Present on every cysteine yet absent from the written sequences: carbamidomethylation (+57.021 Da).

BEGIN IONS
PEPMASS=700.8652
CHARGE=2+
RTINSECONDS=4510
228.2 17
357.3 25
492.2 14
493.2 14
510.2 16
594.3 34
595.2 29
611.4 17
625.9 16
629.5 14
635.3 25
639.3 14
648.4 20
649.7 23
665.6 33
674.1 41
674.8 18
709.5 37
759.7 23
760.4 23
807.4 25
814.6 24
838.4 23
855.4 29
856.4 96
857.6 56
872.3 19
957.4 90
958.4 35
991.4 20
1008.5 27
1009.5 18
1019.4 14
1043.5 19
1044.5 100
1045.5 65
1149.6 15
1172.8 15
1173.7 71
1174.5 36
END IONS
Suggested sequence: LNESTFDTQITK[+4.0251] [confident, 99%]
Precursor mass error: +1.8 ppm
Intensity explained: 61%
Bond coverage: 7 of 11
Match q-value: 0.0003
Protein match: DNA-dependent protein kinase catalytic subunit (PRKDC, P78527)
Location: 1858-1869
Protein's organism: Homo sapiens
Measured neutral mass: 1399.716 Da
Order taken from the database: L1-N2, T8-I10, T11-K12
Peak identities:
594.3 y5
709.5 y6 +D
856.4 y7 +F
957.4 y8 +T
1044.5 y9 +S
1173.7 y10 +E
228.2 b2 +LN
357.3 b3 +E
807.4 b7
1149.6 b10 +TQI
838.4 y7-H2O
1019.4 b9-NH3
1008.5 a9
857.6 y7 isotope
958.4 y8 isotope
1045.5 y9 isotope
1174.5 y10 isotope

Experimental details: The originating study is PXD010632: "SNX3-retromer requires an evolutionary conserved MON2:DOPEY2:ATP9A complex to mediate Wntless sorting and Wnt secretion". The biological source of the sample is Homo sapiens. Protein cleavage by trypsin. These are CID spectra acquired on LTQ Orbitrap Velos. Fragments were measured at unit resolution, so match them within 0.5 m/z.